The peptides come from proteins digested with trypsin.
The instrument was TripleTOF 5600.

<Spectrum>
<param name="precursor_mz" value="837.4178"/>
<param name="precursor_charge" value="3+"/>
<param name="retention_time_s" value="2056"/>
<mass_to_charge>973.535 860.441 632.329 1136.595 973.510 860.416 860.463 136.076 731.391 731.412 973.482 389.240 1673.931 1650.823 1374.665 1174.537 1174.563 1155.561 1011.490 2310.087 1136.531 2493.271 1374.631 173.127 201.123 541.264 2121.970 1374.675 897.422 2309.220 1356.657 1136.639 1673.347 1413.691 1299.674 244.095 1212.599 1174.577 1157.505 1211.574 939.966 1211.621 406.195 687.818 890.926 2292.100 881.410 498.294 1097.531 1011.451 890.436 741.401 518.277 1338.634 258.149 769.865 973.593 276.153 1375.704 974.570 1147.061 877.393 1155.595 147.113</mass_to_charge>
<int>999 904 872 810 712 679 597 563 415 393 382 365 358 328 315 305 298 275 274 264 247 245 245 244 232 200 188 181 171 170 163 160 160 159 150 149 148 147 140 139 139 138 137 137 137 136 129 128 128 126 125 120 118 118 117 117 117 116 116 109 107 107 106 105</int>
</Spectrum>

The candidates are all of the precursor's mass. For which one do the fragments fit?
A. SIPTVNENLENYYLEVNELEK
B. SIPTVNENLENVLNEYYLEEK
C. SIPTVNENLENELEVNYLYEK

A fits best. How many b and y ions does each candidate match? 19 for A, 10 for B and 9 for C.

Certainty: high
Peak identities:
860.441	y7
632.329	y5
1136.595	y9
973.510	y8
136.076	immonium Y
731.391	y6
389.240	y3
1650.823	b14
1374.665	b12
1155.561	y19++
2310.087	y19
173.127	a2
201.123	b2
541.264	int PTVNE
2121.970	b18
1356.657	b12-H2O
1413.691	y11
244.095	int NE
1211.574	b11
406.195	int YLE
2292.100	y19-H2O
498.294	b5
1097.531	b10
518.277	y4
258.149	y2-H2O
276.153	y2
1147.061	y19-NH3++
147.113	y1